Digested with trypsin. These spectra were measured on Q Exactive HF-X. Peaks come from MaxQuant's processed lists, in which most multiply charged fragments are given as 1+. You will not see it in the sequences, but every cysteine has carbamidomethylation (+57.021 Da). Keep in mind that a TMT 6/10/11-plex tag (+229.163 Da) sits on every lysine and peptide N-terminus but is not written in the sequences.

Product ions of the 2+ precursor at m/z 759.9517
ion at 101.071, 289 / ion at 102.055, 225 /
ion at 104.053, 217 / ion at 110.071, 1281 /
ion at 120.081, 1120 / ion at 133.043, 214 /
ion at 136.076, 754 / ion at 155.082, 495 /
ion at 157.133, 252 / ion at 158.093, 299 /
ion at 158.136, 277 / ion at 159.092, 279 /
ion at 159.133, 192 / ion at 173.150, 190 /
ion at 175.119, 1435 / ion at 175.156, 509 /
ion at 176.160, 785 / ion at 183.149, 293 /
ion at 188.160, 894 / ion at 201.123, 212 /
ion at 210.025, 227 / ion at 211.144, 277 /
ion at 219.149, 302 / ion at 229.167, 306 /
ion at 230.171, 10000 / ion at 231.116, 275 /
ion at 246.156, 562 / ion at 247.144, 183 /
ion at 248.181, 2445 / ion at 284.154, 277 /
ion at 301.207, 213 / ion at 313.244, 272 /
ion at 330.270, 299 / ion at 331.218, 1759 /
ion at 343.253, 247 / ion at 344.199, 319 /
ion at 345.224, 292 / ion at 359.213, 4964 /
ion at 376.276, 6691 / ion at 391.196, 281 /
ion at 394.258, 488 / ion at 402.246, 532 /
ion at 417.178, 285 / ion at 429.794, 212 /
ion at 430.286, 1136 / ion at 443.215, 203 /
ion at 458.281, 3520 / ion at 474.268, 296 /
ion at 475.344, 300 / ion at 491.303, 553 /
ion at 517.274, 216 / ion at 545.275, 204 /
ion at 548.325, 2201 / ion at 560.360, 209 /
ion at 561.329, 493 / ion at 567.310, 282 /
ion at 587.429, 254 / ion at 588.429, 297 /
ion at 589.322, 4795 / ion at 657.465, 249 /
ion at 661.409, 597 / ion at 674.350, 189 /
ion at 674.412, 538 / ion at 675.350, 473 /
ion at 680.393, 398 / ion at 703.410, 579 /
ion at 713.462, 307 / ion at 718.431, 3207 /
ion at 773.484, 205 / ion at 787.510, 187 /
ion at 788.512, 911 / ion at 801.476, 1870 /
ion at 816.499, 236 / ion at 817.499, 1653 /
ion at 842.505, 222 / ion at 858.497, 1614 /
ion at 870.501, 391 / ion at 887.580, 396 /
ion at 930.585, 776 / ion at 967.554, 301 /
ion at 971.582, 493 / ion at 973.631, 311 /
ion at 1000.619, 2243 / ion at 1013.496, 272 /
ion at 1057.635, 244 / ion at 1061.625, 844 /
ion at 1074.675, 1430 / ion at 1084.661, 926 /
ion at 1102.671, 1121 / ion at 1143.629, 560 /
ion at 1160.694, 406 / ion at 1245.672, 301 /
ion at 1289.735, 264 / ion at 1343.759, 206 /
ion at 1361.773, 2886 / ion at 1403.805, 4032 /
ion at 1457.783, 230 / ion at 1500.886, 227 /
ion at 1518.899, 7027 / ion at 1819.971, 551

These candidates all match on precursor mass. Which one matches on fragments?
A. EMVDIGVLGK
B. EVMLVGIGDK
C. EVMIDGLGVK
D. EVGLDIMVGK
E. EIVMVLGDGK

EVMLVGIGDK, option B.

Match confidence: 0.99
Identified fragments:
376.276: y1 +K
491.303: y2 +D
548.325: y3 +G
661.409: y4 +I
718.431: y5 +G
817.499: y6 +V
930.585: y7 +L
1061.625: y8 +M
1160.694: y9 +V
359.213: b1 +E
458.281: b2 +V
589.322: b3 +M
801.476: b5 +LV
858.497: b6 +G
971.582: b7 +I
1143.629: b9 +GD
331.218: a1
430.286: a2
561.329: a3
773.484: a5
1518.899: prec
344.199: int VML
102.055: E immonium
104.053: M immonium
230.171: cleaved tag